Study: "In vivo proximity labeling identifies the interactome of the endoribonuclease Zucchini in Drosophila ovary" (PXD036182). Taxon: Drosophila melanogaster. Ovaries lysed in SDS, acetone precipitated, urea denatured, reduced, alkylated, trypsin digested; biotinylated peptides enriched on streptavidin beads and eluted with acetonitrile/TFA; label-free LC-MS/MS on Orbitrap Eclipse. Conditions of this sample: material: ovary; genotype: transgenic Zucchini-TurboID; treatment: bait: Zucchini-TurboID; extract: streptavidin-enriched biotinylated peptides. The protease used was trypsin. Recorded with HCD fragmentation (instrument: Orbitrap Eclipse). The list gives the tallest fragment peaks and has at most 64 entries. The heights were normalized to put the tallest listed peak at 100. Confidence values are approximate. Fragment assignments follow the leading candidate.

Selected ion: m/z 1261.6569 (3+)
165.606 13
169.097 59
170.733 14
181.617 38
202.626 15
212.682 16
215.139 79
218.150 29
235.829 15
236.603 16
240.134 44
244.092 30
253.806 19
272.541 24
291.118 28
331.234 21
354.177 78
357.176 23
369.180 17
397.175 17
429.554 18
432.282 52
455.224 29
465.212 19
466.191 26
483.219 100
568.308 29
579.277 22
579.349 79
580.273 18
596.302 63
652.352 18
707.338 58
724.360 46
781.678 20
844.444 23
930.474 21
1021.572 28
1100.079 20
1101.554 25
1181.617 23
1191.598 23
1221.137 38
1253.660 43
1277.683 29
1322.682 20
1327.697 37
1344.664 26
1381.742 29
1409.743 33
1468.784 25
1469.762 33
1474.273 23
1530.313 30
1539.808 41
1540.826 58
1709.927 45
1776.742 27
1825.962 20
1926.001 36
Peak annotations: 218.150 -> y2 +AK, 331.234 -> y3 +I, 432.282 -> y4 +T, 579.349 -> y5 +F, 1021.572 -> y9, 1253.660 -> y11 +MT, 1381.742 -> y12 +K, 1468.784 -> y13 +S, 1539.808 -> y14 +A, 1709.927 -> y16 +GI, 1926.001 -> y18 +TD, 1327.697 -> y26(2+), 596.302 -> b6, 579.277 -> b6-17, 707.338 -> b7-18, 215.139 -> a2, 568.308 -> a6, 240.134 -> int. PAA, 354.177 -> int. PAAN, 357.176 -> int. NEL, 483.219 -> int. PAANE
Leading candidate: EIPAANELQYTLSGVIGTTDGIASKMTTNNIFTIAK
Certainty: strong, 90%
Alternative assignments: none close
Modifications: none | Calculated monoisotopic mass: 3781.9448 Da | Error: +1.1 ppm | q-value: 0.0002 | Protein's organism: Drosophila melanogaster | Residues whose order the peaks leave open: E1-N6, E7-Y10, T11-T18, T19-D20, G21-I22, M26-T27, T28-I31, A35-K36